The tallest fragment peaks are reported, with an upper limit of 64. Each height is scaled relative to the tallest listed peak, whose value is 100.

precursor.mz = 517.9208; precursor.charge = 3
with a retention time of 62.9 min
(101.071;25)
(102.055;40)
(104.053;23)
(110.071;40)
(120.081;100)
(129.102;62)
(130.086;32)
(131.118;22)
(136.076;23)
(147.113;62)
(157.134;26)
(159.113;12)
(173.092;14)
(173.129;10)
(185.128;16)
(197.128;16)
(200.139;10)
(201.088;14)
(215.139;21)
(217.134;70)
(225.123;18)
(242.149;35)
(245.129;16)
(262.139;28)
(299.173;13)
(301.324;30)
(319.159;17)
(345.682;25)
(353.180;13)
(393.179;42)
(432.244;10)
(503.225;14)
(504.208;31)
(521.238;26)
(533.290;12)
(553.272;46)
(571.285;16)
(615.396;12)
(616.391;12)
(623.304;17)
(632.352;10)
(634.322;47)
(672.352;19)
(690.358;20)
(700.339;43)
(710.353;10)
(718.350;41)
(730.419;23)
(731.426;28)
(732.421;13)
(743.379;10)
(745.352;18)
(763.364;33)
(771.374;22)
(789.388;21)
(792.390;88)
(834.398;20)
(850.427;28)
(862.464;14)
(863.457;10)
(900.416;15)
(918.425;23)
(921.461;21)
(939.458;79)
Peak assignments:
147.113 → y1 +K
262.139 → y2 +D
393.179 → y3 +M
521.238 → y4 +Q
634.322 → y5 +L
763.364 → y6 +E
834.398 → y7 +A
571.285 → b5
718.350 → b6 +F
789.388 → b7 +A
918.425 → b8 +E
129.102 → y1-H2O
130.086 → y1-NH3
503.225 → y4-H2O
504.208 → y4-NH3
745.352 → y6-H2O
225.123 → b2-H2O
553.272 → b5-H2O
700.339 → b6-H2O
771.374 → b7-H2O
900.416 → b8-H2O
102.055 → a1
215.139 → a2
690.358 → a6
173.092 → internal AE-CO
201.088 → internal AE
242.149 → internal LQ
101.071 → immonium Q
104.053 → immonium M
120.081 → immonium F
Shortlist:
  EIRDGFAELQMDK | 99%
PTMs: none
Theoretical neutral mass: 1550.7399 Da
Intensity explained: 55%
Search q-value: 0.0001
Protein: Plexin-C1 (Plxnc1, Q9QZC2)
Protein positions: 997-1009
Protein's organism: Mus musculus
Precursor neutral mass: 1550.741 Da
Probably co-isolated: PFGCVTLGDK, charge 2, m/z 518.76; its peaks: b2 245.129, y3 319.159, y4 432.244, y5 533.290, y8 792.390, y9 939.458

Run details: The sample derives from Mus musculus. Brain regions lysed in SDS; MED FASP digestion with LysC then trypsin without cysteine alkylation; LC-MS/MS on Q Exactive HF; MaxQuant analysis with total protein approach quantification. Sample conditions: strain: C57BL/10J; extract: SDS lysate, MED FASP LysC and trypsin digest. Protease used: trypsin. Precursors were fragmented using HCD; instrument: Q Exactive HF.